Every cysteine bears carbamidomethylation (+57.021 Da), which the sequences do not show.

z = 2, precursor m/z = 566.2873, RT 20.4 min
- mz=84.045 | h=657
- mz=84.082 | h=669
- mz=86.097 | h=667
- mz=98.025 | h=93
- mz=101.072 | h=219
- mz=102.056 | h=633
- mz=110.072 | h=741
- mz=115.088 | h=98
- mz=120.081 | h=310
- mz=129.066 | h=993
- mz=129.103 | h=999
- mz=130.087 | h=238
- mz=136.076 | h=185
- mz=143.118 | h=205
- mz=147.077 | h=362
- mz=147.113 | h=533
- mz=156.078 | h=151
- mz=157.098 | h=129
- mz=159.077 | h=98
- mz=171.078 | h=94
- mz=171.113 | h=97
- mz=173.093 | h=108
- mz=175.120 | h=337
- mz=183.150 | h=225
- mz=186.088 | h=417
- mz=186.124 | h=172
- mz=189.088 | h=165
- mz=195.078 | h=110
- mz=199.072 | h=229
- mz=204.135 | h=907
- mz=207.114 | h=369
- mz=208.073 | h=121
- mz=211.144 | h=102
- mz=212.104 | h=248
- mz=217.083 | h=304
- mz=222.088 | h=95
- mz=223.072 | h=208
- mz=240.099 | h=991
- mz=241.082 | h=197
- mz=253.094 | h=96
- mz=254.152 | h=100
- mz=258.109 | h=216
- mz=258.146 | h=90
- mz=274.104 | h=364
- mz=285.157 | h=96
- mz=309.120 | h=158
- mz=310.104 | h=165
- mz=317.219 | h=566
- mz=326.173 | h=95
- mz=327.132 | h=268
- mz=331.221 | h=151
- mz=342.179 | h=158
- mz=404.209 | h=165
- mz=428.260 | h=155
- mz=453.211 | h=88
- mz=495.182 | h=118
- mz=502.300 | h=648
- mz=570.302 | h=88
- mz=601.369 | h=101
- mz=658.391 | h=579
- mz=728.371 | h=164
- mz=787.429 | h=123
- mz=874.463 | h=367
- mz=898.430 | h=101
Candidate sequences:
* EQSEGVGQIGK	firm
Share of listed intensity explained: 55% | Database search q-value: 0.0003 | Species: Kuenenia stuttgartiensis | Observed mass: 1130.560 Da
Assignments:
147.113	y1
204.135	y2
317.219	y3
502.300	y5
601.369	y6
658.391	y7
787.429	y8
874.463	y9
258.109	b2
129.103	y1-H2O
130.087	y1-NH3
186.124	y2-H2O
240.099	b2-H2O
241.082	b2-NH3
327.132	b3-H2O
102.056	a1
274.104	int SEG
285.157	int VGQ
342.179	int GVGQ
84.045	E-H2O immonium
84.082	K-NH3 immonium
86.097	L/I immonium
101.072	Q immonium

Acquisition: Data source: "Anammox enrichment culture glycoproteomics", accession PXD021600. Species in the dataset: Candidatus Kuenenia stuttgartensis and Candidatus Brocadia sapporoensis. Conditions of this sample: material: enrichment culture biomass. Protease: trypsin. Instrument: Q Exactive, HCD.